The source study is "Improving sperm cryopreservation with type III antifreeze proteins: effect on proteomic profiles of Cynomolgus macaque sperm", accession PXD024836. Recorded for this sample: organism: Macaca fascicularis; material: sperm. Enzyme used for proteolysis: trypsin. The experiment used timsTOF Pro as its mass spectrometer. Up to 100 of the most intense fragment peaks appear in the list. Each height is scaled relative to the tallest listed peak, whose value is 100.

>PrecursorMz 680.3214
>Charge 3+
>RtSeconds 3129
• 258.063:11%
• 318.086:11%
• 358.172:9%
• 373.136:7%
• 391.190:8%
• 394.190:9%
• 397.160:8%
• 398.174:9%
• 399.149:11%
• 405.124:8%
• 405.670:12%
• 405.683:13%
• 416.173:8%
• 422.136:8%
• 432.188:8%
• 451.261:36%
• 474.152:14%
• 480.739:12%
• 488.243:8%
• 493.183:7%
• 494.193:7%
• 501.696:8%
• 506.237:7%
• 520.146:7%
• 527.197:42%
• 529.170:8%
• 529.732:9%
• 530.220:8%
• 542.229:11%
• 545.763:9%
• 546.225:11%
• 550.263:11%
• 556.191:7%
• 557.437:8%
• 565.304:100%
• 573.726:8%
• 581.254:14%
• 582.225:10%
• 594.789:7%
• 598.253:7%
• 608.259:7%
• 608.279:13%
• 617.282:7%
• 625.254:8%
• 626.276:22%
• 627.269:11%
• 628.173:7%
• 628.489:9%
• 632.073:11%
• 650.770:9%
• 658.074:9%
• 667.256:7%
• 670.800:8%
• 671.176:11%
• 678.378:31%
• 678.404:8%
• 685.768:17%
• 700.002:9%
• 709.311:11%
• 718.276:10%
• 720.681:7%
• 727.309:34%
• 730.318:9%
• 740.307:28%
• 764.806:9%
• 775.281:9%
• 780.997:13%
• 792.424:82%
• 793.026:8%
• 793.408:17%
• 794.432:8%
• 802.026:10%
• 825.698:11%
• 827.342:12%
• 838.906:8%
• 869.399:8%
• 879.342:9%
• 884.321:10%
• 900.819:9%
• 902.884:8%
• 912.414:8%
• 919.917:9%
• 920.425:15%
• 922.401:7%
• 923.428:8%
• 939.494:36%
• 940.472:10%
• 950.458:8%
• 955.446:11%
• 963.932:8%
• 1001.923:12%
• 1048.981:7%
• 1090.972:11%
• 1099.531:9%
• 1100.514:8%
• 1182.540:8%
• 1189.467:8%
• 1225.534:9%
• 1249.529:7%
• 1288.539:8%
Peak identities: 451.261 [y3 +YLR]; 565.304 [y4 +N]; 678.378 [y5 +I]; 792.424 [y6 +N]; 939.494 [y7 +F]; 1099.531 [y8 +C(cam)]; 550.263 [y8 2+]; 919.917 [y15 2+]; 727.309 [b7]; 581.254 [b6-H2O]; 709.311 [b7-H2O]; 922.401 [b9-H2O]; 391.190 [int(INY)]; 399.149 [int(PGDE)]; 920.425 [y15 2+ isotope]
Putative IDs:
  LSPGDEQVNC(cam)FNINYLR, probability 0.90
Calculated mass: 2037.9578 Da
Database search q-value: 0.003
Cleavage: one end was not made by the enzyme